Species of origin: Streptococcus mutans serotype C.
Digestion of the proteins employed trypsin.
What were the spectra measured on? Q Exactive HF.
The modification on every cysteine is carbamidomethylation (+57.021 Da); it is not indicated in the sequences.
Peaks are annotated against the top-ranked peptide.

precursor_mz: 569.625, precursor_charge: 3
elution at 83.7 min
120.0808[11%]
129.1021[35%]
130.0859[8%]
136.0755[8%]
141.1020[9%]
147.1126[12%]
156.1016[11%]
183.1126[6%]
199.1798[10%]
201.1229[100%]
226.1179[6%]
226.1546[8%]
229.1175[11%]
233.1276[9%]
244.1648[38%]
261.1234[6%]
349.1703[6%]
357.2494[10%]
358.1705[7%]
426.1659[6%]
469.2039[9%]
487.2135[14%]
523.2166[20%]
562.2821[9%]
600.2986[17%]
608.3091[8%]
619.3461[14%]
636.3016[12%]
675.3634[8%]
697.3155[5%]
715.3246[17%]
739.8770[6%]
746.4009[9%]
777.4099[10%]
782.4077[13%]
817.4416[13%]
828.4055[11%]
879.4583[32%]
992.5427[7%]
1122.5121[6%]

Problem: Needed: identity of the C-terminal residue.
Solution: It is lysine (K).

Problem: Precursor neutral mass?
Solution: 1705.853 Da, calculated as (m/z − 1.00728) × 3.

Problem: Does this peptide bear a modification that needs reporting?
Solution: No, nothing to report.

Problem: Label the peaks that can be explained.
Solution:
| m/z | ion |
|---|---|
| 147.1126 | y1+ |
| 244.1648 | y2+ |
| 357.2494 | y3+ |
| 619.3461 | y5+ |
| 782.4077 | y6+ |
| 879.4583 | y7+ |
| 992.5427 | y8+ |
| 739.8770 | y13++ |
| 229.1175 | b2+ |
| 715.3246 | b7+ |
| 828.4055 | b8+ |
| 129.1021 | y1-H2O+ |
| 130.0859 | y1-NH3+ |
| 226.1546 | y2-H2O+ |
| 697.3155 | b7-H2O+ |
| 201.1229 | a2+ |
| 233.1276 | PY-CO internal |
| 261.1234 | PY internal |
| 358.1705 | GGDK internal |
| 426.1659 | YFD internal |
| 523.2166 | PYFD internal |
| 636.3016 | PYFDL internal |
| 120.0808 | Imm-F |
| 136.0755 | Imm-Y |

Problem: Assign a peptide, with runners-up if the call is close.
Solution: DIGGDKELPYFDLPK
Posterior probability: 0.99
Lower-ranked matches: n/a

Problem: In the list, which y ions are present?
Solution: y1, y2, y3, y5, y6, y7, y8 and y13.

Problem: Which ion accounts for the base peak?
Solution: What appears at m/z 201.1229 is a2+, namely the first 2 residues (DI), charge 1+, minus CO.

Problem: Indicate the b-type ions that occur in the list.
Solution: b2, b7 and b8.

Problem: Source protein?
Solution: Phosphoenolpyruvate-protein phosphotransferase (ptsI, P45595), residues 337 to 351.